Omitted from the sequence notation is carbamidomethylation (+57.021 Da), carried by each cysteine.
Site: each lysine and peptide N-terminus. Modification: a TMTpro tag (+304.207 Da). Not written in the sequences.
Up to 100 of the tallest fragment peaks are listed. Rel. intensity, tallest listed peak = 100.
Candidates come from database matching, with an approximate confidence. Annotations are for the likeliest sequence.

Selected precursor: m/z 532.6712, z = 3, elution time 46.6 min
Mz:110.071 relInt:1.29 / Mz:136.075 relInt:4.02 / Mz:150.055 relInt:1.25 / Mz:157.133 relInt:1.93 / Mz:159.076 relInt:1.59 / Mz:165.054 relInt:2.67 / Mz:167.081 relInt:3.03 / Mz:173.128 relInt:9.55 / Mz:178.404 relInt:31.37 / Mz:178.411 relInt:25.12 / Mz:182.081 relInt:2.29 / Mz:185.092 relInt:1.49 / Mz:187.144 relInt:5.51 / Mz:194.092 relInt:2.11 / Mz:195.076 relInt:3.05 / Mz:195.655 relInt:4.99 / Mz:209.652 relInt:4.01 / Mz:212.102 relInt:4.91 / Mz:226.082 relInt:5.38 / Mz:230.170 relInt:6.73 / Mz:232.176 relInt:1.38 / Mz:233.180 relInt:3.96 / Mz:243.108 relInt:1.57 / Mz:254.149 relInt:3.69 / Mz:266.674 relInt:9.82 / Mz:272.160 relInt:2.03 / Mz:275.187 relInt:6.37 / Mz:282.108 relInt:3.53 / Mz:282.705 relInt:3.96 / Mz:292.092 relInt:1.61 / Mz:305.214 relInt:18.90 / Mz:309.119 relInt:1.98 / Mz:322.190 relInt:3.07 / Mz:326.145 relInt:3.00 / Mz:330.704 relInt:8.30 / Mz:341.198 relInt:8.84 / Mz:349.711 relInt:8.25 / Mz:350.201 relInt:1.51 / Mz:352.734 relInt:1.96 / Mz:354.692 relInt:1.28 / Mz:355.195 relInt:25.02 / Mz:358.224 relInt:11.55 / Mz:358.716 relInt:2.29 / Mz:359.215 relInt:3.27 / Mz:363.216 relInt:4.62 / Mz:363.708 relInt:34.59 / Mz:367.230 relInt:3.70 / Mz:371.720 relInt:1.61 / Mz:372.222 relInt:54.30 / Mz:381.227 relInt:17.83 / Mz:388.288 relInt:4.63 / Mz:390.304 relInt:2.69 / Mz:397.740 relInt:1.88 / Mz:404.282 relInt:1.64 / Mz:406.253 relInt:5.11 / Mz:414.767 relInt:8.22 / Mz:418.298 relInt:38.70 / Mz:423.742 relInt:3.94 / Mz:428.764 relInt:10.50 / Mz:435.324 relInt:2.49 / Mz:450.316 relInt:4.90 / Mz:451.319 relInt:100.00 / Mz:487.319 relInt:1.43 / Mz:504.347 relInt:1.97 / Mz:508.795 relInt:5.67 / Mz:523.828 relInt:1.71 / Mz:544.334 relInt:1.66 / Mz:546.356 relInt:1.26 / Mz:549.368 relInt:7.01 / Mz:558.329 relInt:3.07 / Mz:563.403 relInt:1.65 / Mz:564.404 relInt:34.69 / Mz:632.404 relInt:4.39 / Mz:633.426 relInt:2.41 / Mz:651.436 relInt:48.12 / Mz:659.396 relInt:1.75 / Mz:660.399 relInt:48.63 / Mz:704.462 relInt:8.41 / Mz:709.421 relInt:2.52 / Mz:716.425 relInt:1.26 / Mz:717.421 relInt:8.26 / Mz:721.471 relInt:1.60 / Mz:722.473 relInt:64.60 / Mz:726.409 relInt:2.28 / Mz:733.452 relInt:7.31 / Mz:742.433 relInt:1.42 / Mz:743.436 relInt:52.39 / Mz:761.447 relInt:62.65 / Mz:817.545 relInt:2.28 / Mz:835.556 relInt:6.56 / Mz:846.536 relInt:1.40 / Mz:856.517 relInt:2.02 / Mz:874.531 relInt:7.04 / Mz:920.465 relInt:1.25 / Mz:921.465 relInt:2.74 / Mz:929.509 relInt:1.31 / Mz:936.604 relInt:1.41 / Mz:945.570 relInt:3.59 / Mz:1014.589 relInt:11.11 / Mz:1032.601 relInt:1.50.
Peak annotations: y1 451.319 | y2 564.404 | y2++ 282.705 | y3 651.436 | y4 722.473 | y5 835.556 | y6 936.604 | b1 418.298 | b3 660.399 | b4 761.447 | b5 874.531 | b6 945.570 | b7 1032.601 | y3-H2O 633.426 | y4-H2O 704.462 | y4-H2O++ 352.734 | y5-H2O 817.545 | y7-H2O++ 523.828 | b4-H2O 743.436 | b5-H2O 856.517 | b7-H2O 1014.589 | a1 390.304 | a2 504.347 | a3 632.404 | a4 733.452 | a5 846.536 | internal AS 159.076 | internal NQ 243.108 | internal IAS-H2O 254.149 | internal IAS 272.160 | whole tag 305.214
Rank 1: LNQTIASLK
Confidence: very high
PTMs: only the fixed ones
Calculated mass: 1594.9903 Da
Precursor mass error: +0.9 ppm
Share of listed intensity explained: 56%
Bonds covered: 7 of 8
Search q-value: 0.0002
Protein's organism: Homo sapiens
Stretches of unproven order: N2-Q3

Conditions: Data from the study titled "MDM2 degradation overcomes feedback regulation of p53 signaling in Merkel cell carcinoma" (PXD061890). The sample was prepared from Homo sapiens. The study tests whether degrading MDM2 (KTX-049, KT-253) activates p53 more potently than inhibiting it (DS-3032) in Merkel cell carcinoma. In this dataset, virus-positive MCC cell lines MKL-1 and WaGa were treated in triplicate with DMSO, KTX-049 or DS-3032 for 1 or 24 h. Their proteomes were profiled by TMT multiplexing, with each run being one fraction of a cell-line plex. Peptides were produced with trypsin as the protease. The peptide ions were fragmented by HCD; the mass spectrometer was Orbitrap Fusion Lumos.